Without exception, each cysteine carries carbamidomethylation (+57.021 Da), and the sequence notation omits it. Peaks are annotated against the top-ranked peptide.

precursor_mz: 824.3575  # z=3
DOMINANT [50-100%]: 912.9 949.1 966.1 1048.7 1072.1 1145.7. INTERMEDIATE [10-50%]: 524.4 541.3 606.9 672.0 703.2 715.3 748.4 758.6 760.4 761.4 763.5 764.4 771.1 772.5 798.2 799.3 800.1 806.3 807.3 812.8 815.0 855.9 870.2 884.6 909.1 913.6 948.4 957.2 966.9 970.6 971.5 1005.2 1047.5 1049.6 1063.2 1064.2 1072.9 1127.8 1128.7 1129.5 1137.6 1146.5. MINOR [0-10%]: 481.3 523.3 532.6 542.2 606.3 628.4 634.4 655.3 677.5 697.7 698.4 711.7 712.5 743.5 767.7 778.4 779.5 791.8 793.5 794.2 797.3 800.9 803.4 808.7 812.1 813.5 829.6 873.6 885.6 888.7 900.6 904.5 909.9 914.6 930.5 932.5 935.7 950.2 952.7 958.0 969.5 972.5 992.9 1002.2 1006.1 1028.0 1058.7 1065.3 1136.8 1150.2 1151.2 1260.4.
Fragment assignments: 541.3 is y4; 655.3 is y5 +N; 1260.4 is y10; 606.3 is b10^2+; 672.0 is b11^2+ +M; 715.3 is b12^2+ +S; 772.5 is b13^2+ +N; 909.1 is b15^2+ +IC; 966.1 is b16^2+ +N; 1072.1 is b18^2+ +PD; 1145.7 is b19^2+ +F; 797.3 is y6-18; 1047.5 is b9-17; 542.2 is y4 M+1
Best candidate: QLHEQELDAFMSNICNPDFY 0.99
Formula: C108H155N27O36S2 | Calculated monoisotopic mass: 2470.0569 Da | Explained intensity: 25% | Bonds covered: 8 of 19 | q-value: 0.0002 | Residues whose order the peaks leave open: Q1-F10, I14-C15, P17-D18

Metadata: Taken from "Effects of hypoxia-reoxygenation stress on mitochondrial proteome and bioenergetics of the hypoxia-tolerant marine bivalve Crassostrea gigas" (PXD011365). Species: Magallana gigas. Sample details: material: gill mitochondria; extract: phosphoprotein-enriched mitochondrial proteins. For digestion, trypsin was used. Fragment m/z values are accurate only to about 0.5.